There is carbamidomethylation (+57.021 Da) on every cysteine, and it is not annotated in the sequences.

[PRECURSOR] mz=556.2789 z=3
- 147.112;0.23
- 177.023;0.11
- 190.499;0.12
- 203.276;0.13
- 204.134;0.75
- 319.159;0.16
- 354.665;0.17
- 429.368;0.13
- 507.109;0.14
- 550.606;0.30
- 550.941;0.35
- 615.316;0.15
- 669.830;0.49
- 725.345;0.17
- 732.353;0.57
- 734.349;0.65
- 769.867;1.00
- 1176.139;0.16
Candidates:
#1 KAEGGGGGGRPGAPAAGDGK: high
PTMs: none; Calculated monoisotopic mass: 1665.8183 Da; Error: -2.1 ppm; Matched intensity: 83%; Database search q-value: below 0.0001; Protein: Heterogeneous nuclear ribonucleoprotein U (HNRNPU, Q00839); Residues the ladder does not order: G4-A13, P14-G17
Fragment ions:
- 147.112;0.23 y1
- 177.023;0.11 none
- 190.499;0.12 none
- 203.276;0.13 none
- 204.134;0.75 y2
- 319.159;0.16 y3
- 354.665;0.17 none
- 429.368;0.13 none
- 507.109;0.14 none
- 550.606;0.30 precursor-NH3+++
- 550.941;0.35 precursor-NH3+++ isotope
- 615.316;0.15 y7
- 669.830;0.49 y17++
- 725.345;0.17 y9-H2O
- 732.353;0.57 b18++
- 734.349;0.65 y18++
- 769.867;1.00 y19++
- 1176.139;0.16 none

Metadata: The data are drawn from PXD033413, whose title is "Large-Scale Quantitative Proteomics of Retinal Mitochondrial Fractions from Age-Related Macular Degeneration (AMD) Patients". Material from Homo sapiens was analysed. The sample: material: retinal pigment epithelium, organelle-enriched fraction; clinical group: early AMD (Minnesota Grading System stage 2). Proteins were proteolysed with trypsin. Which instrument? Orbitrap Fusion Lumos.